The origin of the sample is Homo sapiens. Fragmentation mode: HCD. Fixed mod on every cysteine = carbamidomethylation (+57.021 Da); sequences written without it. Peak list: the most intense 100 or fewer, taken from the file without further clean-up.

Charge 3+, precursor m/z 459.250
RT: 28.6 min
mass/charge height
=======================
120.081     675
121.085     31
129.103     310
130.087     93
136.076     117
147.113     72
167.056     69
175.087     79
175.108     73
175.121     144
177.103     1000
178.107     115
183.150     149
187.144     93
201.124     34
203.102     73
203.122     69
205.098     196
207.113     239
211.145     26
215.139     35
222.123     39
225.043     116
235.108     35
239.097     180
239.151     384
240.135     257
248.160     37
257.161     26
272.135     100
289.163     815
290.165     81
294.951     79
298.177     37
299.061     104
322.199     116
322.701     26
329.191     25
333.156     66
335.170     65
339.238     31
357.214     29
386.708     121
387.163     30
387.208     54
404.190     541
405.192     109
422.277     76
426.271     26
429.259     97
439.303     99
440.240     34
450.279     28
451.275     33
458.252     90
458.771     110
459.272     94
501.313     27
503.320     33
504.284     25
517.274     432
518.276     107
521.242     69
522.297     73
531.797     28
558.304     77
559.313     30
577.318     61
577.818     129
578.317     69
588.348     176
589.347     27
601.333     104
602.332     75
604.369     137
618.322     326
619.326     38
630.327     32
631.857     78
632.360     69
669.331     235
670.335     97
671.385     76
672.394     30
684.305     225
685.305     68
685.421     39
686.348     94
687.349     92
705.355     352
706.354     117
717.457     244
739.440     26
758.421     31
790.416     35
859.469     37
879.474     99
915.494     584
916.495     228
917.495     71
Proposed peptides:
#1 GFQKPISTLDNR (99%)
Mods: none | Formula: C60H98N18O19 | Monoisotopic mass: 1374.7256 Da | Matched intensity: 56% | From protein: DnaJ homolog subfamily A member 1 (DNAJA1, P31689) | Taxon: Homo sapiens | Measured neutral mass: 1374.728 Da | Order not fixed by the main ion series: none
Identified fragments:
177.103,a2
289.163,y2
120.081,imm. F
915.494,y8
404.190,y3
517.274,y4
705.355,y6
618.322,y5
916.495,y8 M+1
205.098,b2
183.150,int. PI-CO
175.121,y1
577.818,y10-NH3++
706.354,y6 M+1
178.107,a2 M+1
405.192,y3 M+1
518.276,y4 M+1
272.135,y2-NH3
187.144,int. TL-CO
290.165,y2 M+1
558.304,b5
671.385,b6
522.297,y9++
917.495,y8 M+2
578.317,y10-NH3++ M+1
333.156,b3
577.318,y10-H2O++
222.123,b4-H2O++
619.326,y5 M+1
859.469,b8
298.177,int. PIS
215.139,int. TL
440.240,y11+++
201.124,int. IS
758.421,b7
339.238,int. KPI
121.085,imm. F M+1
672.394,b6 M+1
387.163,y3-NH3
211.145,int. PI
426.271,int. KPIS
257.161,int. QK